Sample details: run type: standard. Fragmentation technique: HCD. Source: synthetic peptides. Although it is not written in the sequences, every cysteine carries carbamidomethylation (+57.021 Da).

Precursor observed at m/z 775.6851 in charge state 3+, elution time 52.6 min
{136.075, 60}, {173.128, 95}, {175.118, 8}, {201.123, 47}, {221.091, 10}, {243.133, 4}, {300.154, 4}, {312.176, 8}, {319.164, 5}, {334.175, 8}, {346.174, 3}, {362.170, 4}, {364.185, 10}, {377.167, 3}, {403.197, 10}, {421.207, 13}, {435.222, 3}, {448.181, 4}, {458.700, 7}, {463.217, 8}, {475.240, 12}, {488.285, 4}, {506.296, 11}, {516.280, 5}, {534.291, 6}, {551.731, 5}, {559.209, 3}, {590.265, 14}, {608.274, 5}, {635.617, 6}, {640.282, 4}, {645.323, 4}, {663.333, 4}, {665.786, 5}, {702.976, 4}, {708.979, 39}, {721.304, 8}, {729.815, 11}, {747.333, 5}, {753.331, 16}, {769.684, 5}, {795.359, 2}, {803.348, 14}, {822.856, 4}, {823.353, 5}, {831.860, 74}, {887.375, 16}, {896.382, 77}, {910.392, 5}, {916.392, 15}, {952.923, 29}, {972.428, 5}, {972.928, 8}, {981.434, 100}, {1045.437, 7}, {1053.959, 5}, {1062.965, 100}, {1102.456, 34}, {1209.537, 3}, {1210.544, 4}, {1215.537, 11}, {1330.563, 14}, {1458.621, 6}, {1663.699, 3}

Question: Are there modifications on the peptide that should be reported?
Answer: No.

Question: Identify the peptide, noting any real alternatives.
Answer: SLYGLEGFQDLGEYYDYHR
P(correct): 0.99

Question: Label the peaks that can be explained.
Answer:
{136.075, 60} Y immonium, {173.128, 95} a2+, {175.118, 8} y1+, {201.123, 47} b2+, {221.091, 10} YG internal, {243.133, 4} LE internal, {300.154, 4} GLE internal, {312.176, 8} y2+, {319.164, 5} ?, {334.175, 8} LYG internal, {346.174, 3} b3-H2O+, {362.170, 4} ?, {364.185, 10} b3+, {377.167, 3} y5++, {403.197, 10} b4-H2O+, {421.207, 13} b4+, {435.222, 3} ?, {448.181, 4} GFQD internal, {458.700, 7} y6++, {463.217, 8} YGLE internal, {475.240, 12} y3+, {488.285, 4} ?, {506.296, 11} a5+, {516.280, 5} b5-H2O+, {534.291, 6} b5+, {551.731, 5} y8++, {559.209, 3} ?, {590.265, 14} y4+, {608.274, 5} y9++, {635.617, 6} ?, {640.282, 4} ?, {645.323, 4} b6-H2O+, {663.333, 4} b6+, {665.786, 5} y10++, {702.976, 4} ?, {708.979, 39} y17+++, {721.304, 8} y11-NH3++, {729.815, 11} y11++, {747.333, 5} ?, {753.331, 16} y5+, {769.684, 5} p-H2O+++, {795.359, 2} ?, {803.348, 14} y12++, {822.856, 4} y13-H2O++, {823.353, 5} y13-NH3++, {831.860, 74} y13++, {887.375, 16} y14-H2O++, {896.382, 77} y14++, {910.392, 5} ?, {916.392, 15} y6+, {952.923, 29} y15++, {972.428, 5} y16-H2O++, {972.928, 8} y16-NH3++, {981.434, 100} y16++, {1045.437, 7} y7+, {1053.959, 5} y17-H2O++, {1062.965, 100} y17++, {1102.456, 34} y8+, {1209.537, 3} ?, {1210.544, 4} ?, {1215.537, 11} y9+, {1330.563, 14} y10+, {1458.621, 6} y11+, {1663.699, 3} ?